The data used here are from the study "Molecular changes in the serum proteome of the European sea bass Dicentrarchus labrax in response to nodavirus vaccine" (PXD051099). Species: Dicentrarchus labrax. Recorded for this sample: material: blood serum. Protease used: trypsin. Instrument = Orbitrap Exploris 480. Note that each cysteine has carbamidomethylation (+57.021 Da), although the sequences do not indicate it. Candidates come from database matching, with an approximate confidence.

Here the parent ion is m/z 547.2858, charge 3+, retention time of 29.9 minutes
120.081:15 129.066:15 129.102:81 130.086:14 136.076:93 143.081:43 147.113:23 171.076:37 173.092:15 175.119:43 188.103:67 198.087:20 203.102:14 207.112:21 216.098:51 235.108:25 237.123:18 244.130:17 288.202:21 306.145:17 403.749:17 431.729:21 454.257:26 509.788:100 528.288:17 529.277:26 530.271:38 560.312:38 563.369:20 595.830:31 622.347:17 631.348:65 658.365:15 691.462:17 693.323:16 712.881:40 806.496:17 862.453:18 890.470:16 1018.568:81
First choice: NTYAATPDDKIFRK
Estimated confidence: secure, 99%
Other contenders: nothing close
PTMs: none
Calculated monoisotopic mass: 1638.8366 Da
Precursor error: -0.6 ppm
Matched intensity: 74%
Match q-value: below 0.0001
Species: Dicentrarchus labrax
Precursor neutral mass: 1638.836 Da
Fragment annotation:
y8++ 509.788
immonium Y 136.076
y1-H2O 129.102
y8 1018.568
a2 188.103
y11++ 631.348
b2 216.098
internal AA 143.081
y12++ 712.881
y9++ 560.312
y10++ 595.830
internal YA 235.108
y1 147.113
internal YA-CO 207.112
y4 563.369
b2-H2O 198.087
internal DK 244.130
y11-H2O++ 622.347
y6 806.496
y6++ 403.749
internal YAA 306.145
y5 691.462
internal AT 173.092
immonium F 120.081
y1-NH3 130.086